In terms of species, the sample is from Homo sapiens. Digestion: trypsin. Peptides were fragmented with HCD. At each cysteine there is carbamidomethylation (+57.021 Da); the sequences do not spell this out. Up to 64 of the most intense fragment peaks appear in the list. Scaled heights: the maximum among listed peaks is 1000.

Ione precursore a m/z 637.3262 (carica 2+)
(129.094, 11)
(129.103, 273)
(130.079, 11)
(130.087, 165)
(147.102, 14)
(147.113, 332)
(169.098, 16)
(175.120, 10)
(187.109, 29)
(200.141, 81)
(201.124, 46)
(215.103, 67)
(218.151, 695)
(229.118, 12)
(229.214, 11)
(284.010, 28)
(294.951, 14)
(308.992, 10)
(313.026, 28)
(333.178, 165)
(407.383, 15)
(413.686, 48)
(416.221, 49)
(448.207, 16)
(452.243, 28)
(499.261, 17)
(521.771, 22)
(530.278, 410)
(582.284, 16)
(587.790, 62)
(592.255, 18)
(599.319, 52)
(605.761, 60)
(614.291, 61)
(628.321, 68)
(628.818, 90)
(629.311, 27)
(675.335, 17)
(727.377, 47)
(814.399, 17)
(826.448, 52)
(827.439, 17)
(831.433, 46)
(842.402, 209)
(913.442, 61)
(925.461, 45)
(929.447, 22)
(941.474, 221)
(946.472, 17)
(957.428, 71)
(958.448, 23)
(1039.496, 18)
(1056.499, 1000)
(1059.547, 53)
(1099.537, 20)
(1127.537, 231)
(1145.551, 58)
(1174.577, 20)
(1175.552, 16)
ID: VDLDRLNDDAK
Est. probability: 0.99
PTMs: none
Taxon: Homo sapiens
Neutral mass: 1272.638 Da
Residues the ladder does not order: L3-D4, L6-N7
Fragment matches: 1056.499 [b9], 218.151 [y2], 530.278 [y9++], 147.113 [y1], 129.103 [y1-H2O], 1127.537 [b10], 941.474 [b8], 333.178 [y3], 130.087 [y1-NH3], 628.818 [precursor-NH3++], 200.141 [y2-H2O], 628.321 [precursor-H2O++], 215.103 [b2], 587.790 [y10++], 1059.547 [y9], 826.448 [b7], 599.319 [b5], 416.221 [y7++], 201.124 [y2-NH3], 831.433 [y7], 187.109 [a2], 1174.577 [y10], 1099.537 [a10], 499.261 [internal-DRLN], 675.335 [y6], 448.207 [y4], 229.118 [internal-DL]